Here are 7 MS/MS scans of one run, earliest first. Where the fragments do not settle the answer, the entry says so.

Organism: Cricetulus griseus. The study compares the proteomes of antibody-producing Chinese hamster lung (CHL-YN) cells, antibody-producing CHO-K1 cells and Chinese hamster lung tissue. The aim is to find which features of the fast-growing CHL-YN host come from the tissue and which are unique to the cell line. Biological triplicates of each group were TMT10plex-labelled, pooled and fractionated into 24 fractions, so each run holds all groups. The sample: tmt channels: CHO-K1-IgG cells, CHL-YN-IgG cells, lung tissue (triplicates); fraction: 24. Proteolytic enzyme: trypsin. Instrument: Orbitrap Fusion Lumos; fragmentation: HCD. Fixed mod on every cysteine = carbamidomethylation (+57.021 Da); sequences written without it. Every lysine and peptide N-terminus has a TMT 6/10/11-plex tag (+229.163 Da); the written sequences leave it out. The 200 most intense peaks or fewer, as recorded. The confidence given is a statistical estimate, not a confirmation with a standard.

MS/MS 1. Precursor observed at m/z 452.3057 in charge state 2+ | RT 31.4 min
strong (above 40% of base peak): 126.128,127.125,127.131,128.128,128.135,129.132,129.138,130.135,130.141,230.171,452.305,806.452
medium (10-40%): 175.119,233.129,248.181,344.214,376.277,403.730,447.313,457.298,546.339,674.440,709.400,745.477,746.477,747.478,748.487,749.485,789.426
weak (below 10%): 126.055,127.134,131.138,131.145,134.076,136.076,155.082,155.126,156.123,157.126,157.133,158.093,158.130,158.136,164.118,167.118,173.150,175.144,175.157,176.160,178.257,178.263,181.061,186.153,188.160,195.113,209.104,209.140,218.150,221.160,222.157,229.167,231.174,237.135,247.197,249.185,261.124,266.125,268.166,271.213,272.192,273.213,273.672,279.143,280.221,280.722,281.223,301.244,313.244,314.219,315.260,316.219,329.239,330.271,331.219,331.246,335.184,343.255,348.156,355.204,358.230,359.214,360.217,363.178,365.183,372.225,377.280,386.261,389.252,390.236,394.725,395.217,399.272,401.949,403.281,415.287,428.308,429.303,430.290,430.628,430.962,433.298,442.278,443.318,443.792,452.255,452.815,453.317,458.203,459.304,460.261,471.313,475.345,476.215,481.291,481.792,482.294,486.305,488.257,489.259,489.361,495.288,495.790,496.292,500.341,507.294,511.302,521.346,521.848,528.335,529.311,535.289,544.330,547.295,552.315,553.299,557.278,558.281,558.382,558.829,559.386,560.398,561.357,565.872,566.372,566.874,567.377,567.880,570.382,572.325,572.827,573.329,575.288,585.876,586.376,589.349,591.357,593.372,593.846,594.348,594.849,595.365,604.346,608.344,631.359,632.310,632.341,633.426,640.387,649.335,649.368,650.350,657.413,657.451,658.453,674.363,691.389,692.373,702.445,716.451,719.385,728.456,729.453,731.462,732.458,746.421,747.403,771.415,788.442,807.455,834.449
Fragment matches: none
Rank 1: not identified
Neutral mass: 902.597 Da

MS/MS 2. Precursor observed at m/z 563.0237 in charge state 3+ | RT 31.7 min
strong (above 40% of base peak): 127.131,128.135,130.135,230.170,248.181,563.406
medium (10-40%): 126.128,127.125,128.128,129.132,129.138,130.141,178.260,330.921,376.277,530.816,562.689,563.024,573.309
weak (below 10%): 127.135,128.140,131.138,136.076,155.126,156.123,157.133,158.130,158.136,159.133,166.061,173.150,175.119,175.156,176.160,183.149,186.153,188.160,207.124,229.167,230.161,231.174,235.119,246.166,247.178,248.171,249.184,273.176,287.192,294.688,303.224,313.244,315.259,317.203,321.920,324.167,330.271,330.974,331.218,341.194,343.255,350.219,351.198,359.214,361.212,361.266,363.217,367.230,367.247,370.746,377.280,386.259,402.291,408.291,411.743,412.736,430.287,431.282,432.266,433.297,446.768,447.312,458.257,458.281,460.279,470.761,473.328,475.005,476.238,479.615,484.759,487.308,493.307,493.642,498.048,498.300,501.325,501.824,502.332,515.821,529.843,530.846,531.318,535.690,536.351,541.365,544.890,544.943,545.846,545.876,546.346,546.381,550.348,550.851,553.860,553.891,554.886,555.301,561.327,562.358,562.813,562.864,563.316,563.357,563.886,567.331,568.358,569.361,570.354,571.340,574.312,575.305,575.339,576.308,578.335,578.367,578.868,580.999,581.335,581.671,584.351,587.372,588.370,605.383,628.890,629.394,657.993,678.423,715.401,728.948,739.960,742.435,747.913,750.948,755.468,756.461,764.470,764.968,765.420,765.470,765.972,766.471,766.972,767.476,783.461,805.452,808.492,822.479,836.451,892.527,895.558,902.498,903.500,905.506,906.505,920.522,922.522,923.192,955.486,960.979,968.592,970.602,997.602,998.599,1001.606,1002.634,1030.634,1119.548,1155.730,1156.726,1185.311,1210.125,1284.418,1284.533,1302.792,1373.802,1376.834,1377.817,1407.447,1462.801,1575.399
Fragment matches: none
Rank 1: no reliable match
Neutral mass: 1686.049 Da

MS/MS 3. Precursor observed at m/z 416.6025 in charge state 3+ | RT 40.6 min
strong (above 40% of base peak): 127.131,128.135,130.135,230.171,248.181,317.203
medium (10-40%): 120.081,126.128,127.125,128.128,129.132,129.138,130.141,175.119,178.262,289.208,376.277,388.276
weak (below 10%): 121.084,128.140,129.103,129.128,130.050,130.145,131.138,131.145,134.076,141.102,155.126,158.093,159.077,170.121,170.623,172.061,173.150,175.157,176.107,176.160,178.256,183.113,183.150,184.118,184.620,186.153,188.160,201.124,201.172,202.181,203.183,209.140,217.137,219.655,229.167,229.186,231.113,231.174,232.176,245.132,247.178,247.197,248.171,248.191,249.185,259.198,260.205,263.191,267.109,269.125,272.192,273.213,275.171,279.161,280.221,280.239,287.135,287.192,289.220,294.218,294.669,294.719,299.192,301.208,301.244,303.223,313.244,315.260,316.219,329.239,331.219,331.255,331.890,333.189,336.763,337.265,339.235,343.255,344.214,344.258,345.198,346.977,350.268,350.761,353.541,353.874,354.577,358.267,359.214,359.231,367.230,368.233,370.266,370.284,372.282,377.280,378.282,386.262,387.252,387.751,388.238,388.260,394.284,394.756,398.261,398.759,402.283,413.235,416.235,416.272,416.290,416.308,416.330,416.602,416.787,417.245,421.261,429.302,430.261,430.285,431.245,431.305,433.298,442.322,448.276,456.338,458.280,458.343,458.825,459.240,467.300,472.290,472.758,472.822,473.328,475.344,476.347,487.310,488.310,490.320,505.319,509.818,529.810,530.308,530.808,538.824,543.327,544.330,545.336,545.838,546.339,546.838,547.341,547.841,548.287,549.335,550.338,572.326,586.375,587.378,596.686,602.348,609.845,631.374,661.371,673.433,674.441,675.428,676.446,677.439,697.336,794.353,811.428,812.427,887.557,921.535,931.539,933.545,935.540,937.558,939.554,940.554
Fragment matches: none
Rank 1: none found
Neutral mass: 1246.786 Da

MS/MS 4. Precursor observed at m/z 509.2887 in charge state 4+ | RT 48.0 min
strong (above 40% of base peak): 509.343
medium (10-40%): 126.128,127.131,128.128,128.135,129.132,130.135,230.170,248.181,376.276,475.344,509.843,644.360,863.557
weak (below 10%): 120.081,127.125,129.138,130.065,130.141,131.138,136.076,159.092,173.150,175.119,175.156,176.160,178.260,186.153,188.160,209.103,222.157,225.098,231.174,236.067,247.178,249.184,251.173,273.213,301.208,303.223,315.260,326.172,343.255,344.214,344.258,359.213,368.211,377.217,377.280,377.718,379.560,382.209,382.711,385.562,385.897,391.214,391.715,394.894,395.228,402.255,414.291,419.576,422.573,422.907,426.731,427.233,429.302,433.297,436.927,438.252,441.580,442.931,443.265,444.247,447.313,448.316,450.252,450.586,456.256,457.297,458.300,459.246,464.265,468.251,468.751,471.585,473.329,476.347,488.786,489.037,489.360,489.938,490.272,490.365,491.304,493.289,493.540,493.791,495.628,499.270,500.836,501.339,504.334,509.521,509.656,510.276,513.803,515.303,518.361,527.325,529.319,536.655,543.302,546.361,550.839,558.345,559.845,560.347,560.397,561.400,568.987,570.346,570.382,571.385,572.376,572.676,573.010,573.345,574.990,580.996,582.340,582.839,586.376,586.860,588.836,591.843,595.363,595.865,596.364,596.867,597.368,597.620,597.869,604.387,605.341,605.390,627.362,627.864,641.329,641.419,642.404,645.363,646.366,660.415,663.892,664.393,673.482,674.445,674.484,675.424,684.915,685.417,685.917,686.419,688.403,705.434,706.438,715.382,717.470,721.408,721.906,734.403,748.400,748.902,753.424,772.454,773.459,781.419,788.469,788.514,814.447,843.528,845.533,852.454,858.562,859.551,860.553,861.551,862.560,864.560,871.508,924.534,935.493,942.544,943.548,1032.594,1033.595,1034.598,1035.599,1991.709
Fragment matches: none
Rank 1: not identified
Neutral mass: 2033.126 Da

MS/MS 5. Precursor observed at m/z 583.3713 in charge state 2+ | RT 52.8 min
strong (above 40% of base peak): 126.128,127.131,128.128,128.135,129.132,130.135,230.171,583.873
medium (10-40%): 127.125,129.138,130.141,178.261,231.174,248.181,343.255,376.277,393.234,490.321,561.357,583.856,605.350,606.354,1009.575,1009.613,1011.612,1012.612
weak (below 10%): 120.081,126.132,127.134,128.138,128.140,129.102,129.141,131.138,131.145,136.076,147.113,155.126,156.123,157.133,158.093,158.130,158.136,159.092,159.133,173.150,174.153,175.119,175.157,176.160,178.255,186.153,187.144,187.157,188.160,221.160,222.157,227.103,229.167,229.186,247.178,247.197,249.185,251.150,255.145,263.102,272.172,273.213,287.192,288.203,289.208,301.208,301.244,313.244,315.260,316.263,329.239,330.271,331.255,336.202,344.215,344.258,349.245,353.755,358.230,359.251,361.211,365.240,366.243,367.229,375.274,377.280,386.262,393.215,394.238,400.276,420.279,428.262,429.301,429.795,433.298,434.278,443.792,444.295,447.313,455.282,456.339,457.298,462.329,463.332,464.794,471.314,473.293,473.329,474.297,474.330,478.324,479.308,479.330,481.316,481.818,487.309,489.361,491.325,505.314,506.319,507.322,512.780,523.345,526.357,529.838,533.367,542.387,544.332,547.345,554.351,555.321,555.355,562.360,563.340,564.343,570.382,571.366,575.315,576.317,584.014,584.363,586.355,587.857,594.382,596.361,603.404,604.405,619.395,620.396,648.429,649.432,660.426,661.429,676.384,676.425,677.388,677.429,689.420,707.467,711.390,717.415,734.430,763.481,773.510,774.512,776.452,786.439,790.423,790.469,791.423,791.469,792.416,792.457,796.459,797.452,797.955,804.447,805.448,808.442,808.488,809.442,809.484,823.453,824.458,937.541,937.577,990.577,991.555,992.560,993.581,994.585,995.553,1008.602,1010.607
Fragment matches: 376.277 y1 +K | 433.298 y2 +G | 490.321 y3 +G | 603.404 y4 +L | 287.192 b1 +G | 400.276 b2 +L | 563.340 b3 +Y | 676.425 b4 +L | 790.469 b6 +GG | 359.251 y1-17 | 473.293 y3-17 | 648.429 a4 | 136.076 immonium Y | 230.171 whole tag | 126.128 tag reporter | 126.132 tag reporter | 127.125 tag reporter | 127.131 tag reporter | 127.134 tag reporter | 128.128 tag reporter | 128.135 tag reporter | 128.138 tag reporter | 128.140 tag reporter | 129.132 tag reporter | 129.138 tag reporter | 129.141 tag reporter | 130.135 tag reporter | 130.141 tag reporter | 131.138 tag reporter | 131.145 tag reporter | 231.174 whole tag isotope | 377.280 y1 isotope | 474.297 y3-17 isotope | 491.325 y3 isotope | 604.405 y4 isotope
Rank 1: GLYLGGK (low, 60%)
Neutral mass: 1164.728 Da

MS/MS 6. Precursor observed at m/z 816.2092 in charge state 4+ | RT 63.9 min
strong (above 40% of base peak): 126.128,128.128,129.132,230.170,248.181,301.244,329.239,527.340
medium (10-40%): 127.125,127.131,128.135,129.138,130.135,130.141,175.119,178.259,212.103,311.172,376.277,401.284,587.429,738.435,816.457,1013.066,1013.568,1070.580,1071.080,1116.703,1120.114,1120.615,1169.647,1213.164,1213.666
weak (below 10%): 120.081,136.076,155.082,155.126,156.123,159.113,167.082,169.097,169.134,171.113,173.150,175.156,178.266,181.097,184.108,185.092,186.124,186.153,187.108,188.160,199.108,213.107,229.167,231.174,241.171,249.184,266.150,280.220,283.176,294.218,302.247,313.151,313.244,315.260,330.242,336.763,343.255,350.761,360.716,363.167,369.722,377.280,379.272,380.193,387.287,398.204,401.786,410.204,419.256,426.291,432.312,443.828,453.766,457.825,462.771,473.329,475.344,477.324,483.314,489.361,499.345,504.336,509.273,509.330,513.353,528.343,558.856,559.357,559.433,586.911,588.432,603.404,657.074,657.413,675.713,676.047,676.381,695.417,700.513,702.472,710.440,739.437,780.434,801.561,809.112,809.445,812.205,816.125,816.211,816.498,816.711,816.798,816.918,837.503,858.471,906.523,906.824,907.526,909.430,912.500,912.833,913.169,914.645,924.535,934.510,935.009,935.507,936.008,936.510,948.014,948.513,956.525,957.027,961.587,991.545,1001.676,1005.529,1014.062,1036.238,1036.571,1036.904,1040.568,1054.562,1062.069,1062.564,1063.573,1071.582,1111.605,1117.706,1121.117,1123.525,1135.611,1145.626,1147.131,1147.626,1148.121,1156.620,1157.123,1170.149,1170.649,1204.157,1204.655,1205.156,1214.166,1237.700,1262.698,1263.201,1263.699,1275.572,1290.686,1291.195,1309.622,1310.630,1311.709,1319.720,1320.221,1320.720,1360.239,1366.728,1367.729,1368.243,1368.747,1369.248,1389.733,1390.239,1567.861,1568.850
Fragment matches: none
Rank 1: none found
Neutral mass: 3260.808 Da

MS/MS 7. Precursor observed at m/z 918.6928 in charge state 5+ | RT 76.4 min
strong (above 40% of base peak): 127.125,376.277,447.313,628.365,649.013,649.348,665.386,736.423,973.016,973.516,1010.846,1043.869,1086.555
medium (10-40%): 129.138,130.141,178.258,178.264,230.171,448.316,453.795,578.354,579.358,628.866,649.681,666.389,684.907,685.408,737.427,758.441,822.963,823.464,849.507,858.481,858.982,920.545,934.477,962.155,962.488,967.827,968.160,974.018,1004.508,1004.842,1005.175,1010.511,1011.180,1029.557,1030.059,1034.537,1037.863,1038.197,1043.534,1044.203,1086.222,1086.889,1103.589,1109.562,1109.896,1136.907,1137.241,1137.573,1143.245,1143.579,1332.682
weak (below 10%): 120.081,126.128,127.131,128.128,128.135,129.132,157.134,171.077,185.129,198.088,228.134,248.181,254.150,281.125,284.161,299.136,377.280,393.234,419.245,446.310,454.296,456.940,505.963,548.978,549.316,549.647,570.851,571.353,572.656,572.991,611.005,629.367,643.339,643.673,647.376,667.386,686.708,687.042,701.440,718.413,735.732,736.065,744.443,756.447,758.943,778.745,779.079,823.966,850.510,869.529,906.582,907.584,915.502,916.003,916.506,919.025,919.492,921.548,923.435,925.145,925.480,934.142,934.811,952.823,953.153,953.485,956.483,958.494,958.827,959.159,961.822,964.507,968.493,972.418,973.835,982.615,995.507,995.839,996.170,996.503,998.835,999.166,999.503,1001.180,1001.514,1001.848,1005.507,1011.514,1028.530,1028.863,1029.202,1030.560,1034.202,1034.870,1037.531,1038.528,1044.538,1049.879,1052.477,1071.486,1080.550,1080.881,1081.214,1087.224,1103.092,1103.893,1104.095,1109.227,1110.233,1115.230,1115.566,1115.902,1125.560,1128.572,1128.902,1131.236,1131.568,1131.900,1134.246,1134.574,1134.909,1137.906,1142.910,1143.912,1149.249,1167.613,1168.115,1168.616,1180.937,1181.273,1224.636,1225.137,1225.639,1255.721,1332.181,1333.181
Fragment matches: none
Rank 1: unidentified
Neutral mass: 4588.428 Da
Seems to contain ions of: YGVKPHDIFEANDLFENTNHTQVQSTLLALASMAK [z=5] - 376.277 y1 | 447.313 y2 | 578.354 y3 | 665.386 y4 | 736.423 y5 | 849.507 y6 | 906.582 b4 | 920.545 y7 | 1255.721 b7